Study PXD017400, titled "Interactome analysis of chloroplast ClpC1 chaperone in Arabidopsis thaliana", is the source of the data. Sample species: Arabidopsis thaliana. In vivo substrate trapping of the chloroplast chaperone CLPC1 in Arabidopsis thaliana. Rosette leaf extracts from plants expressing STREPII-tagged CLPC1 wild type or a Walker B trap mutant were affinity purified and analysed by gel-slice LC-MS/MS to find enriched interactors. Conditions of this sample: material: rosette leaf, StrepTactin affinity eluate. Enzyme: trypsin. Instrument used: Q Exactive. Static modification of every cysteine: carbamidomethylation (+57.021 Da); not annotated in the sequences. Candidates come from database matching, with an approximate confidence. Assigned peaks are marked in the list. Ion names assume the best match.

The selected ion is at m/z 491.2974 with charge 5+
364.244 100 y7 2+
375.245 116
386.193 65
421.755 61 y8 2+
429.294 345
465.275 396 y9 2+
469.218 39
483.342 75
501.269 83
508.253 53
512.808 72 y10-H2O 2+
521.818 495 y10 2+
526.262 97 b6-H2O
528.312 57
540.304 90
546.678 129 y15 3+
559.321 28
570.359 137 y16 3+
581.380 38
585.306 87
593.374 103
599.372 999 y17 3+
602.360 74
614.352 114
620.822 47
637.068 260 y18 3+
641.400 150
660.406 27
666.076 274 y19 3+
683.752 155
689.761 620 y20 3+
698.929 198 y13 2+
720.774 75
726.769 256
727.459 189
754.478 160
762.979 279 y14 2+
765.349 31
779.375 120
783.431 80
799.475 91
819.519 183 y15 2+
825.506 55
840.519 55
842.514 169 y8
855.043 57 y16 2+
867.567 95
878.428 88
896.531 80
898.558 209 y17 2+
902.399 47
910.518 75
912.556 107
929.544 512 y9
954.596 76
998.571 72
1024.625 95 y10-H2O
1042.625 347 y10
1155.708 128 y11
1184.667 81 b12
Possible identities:
* SVAQASLSALKQLIISDKGLPGKK	99%
Modified residues: none
Elemental formula: C109H194N30O33
Monoisotopic mass: 2451.4425 Da
Bonds covered: 14 of 23
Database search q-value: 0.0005
Observed mass: 2451.451 Da
Residues the ladder does not order: S1-Q4, K18-K24